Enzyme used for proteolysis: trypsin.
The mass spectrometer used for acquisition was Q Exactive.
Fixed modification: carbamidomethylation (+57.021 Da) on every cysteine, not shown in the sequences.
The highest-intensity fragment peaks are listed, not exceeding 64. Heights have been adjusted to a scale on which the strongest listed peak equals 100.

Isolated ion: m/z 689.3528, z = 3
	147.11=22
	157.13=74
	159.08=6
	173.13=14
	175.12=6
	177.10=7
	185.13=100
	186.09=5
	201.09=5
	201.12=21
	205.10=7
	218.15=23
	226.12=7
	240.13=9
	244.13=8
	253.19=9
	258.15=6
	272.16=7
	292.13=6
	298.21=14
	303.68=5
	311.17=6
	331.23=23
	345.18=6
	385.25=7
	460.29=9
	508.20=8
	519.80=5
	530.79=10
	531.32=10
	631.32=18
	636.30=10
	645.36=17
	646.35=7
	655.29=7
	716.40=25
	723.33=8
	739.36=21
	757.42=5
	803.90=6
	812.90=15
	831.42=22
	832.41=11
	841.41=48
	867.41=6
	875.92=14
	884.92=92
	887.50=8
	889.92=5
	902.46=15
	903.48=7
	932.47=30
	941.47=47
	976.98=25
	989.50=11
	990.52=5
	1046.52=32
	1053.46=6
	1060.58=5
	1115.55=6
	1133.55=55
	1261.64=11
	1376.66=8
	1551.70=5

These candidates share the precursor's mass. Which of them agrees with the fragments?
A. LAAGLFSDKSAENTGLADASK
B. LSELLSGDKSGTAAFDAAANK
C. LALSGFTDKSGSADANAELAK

C. Matched b and y ion counts: 6 for A, 4 for B and 24 for C.

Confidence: very strong
Peak labels:
m/z 147.11: y(1)+
m/z 157.13: a(2)+
m/z 159.08: SA internal
m/z 177.10: GF-CO internal
m/z 185.13: b(2)+
m/z 186.09: AN internal
m/z 201.09: AE internal
m/z 201.12: y(2)-NH3+
m/z 205.10: GF internal
m/z 218.15: y(2)+
m/z 240.13: LSG-H2O internal
m/z 244.13: DK internal
m/z 258.15: LSG internal
m/z 272.16: ALS internal
m/z 292.13: SGF internal
m/z 298.21: b(3)+
m/z 331.23: y(3)+
m/z 345.18: TDK internal
m/z 385.25: b(4)+
m/z 531.32: y(5)+
m/z 631.32: y(13)++
m/z 645.36: y(6)+
m/z 716.40: y(7)+
m/z 739.36: y(15)++
m/z 803.90: b(17)++
m/z 812.90: y(16)++
m/z 831.42: y(8)+
m/z 841.41: y(17)++
m/z 875.92: y(18)-H2O++
m/z 884.92: y(18)++
m/z 902.46: y(9)+
m/z 932.47: y(19)-H2O++
m/z 941.47: y(19)++
m/z 976.98: y(20)++
m/z 989.50: y(10)+
m/z 1046.52: y(11)+
m/z 1133.55: y(12)+
m/z 1261.64: y(13)+
m/z 1376.66: y(14)+